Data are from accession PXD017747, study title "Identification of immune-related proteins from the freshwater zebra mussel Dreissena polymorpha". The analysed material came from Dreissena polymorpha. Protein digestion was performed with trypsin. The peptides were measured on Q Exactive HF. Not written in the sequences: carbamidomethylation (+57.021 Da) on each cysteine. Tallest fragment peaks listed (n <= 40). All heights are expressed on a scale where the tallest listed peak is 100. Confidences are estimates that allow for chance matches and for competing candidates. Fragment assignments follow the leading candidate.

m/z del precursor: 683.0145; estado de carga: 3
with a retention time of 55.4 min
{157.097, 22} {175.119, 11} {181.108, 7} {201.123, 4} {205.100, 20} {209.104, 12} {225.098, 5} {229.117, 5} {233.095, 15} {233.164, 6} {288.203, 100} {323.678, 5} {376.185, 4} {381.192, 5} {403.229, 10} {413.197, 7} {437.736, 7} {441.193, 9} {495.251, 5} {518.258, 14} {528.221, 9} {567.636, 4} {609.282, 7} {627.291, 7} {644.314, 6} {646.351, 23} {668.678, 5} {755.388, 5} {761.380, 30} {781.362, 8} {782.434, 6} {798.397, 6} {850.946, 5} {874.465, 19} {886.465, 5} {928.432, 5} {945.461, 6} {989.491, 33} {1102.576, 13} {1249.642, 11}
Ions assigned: -
Rank 1: unidentified